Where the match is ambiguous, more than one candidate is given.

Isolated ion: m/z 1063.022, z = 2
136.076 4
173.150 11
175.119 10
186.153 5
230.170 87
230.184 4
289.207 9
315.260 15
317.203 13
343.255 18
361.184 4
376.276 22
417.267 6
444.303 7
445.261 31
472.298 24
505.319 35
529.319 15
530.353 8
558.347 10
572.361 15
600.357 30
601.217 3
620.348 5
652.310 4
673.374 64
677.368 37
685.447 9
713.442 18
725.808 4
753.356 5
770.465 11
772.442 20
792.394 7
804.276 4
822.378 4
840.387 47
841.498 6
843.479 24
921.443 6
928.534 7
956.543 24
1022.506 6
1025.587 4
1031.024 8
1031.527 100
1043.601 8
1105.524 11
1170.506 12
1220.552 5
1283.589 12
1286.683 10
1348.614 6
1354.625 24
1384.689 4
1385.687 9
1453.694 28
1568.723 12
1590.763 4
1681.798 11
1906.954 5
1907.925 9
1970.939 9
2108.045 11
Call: (tmt)-LEGALGADM(ox)TEDGDEK(tmt), probability 99%
Chemical formula: C82[13C]8H147N19[15N]2O35S
Calculated monoisotopic mass: 2124.0298 Da
Matched intensity: 40%
Backbone bonds with an ion: 13 of 15
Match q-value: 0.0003
Protein match: Myoferlin (MYOF, A0A8C0N0J5)
Taxon: Canis lupus
Peak assignments:
136.076 4 ?
173.150 11 ?
175.119 10 ?
186.153 5 ?
230.170 87 cleaved tag
230.184 4 ?
289.207 9 ?
315.260 15 a1
317.203 13 ?
343.255 18 b1
361.184 4 ?
376.276 22 y1
417.267 6 ?
444.303 7 a2
445.261 31 ?
472.298 24 b2
505.319 35 y2
529.319 15 b3
530.353 8 ?
558.347 10 ?
572.361 15 a4
600.357 30 b4
601.217 3 ?
620.348 5 y3
652.310 4 ?
673.374 64 ?
677.368 37 y4
685.447 9 a5
713.442 18 b5
725.808 4 ?
753.356 5 ?
770.465 11 b6
772.442 20 ?
792.394 7 y5
804.276 4 ?
822.378 4 ?
840.387 47 ?
841.498 6 b7
843.479 24 ?
921.443 6 y6
928.534 7 ?
956.543 24 ?
1022.506 6 ?
1025.587 4 ?
1031.024 8 prec-CH4SO++
1031.527 100 ?
1043.601 8 ?
1105.524 11 y8-CH4SO
1170.506 12 ?
1220.552 5 y9-CH4SO
1283.589 12 ?
1286.683 10 ?
1348.614 6 y11-CH4SO
1354.625 24 ?
1384.689 4 b12-CH4SO
1385.687 9 ?
1453.694 28 ?
1568.723 12 ?
1590.763 4 ?
1681.798 11 ?
1906.954 5 ?
1907.925 9 ?
1970.939 9 ?
2108.045 11 ?

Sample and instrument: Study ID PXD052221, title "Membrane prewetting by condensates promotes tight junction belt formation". The biological source of the sample is Canis lupus familiaris. The sample: strain: MDCK-II. Protease: trypsin. The data come from Orbitrap Fusion Lumos.